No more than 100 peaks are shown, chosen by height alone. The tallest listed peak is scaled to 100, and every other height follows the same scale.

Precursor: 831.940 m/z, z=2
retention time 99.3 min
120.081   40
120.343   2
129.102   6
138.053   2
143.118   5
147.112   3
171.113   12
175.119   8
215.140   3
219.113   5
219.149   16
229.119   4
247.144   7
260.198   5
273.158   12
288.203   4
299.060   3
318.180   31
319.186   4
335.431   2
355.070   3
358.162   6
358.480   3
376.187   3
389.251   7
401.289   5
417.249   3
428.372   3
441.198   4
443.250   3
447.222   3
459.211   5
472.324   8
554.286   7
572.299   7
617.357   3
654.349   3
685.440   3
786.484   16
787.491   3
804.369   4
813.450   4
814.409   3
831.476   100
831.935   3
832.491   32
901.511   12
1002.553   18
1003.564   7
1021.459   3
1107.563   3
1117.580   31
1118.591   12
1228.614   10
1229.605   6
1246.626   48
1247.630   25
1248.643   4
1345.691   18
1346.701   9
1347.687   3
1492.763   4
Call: VAFVEDTDTNVALIR
P(correct): 99%
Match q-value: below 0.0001; Measured neutral mass: 1661.865 Da
Peaks accounted for:
m/z 1246.626: y11
m/z 120.081: F immonium
m/z 318.180: b3
m/z 1117.580: y10
m/z 1247.630: y11 isotope
m/z 1002.553: y9
m/z 1345.691: y12
m/z 786.484: y7
m/z 219.149: int(FV-CO)
m/z 171.113: b2
m/z 901.511: y8
m/z 1118.591: y10 isotope
m/z 1228.614: y11-H2O
m/z 1346.701: y12 isotope
m/z 175.119: y1
m/z 472.324: y4
m/z 247.144: int(FV)
m/z 1003.564: y9 isotope
m/z 401.289: y3
m/z 143.118: a2
m/z 219.113: int(AF)
m/z 1492.763: y13
m/z 229.119: int(VE)
m/z 288.203: y2
m/z 1248.643: y11 2nd isotope
m/z 319.186: b3 isotope
m/z 831.935: precursor 2+
m/z 787.491: y7 isotope
m/z 417.249: b4
m/z 376.187: int(FVE)
m/z 685.440: y6
m/z 447.222: int(AFVE)

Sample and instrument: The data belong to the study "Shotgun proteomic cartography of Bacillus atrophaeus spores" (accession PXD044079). This sample is of Bacillus atrophaeus ATCC 9372 origin. Sample conditions: strain: ATCC 9372; material: spores; extract: SDS-PAGE single band, trypsin digest. The peptides come from proteins digested with trypsin. Measurements were performed with Q Exactive HF as the instrument.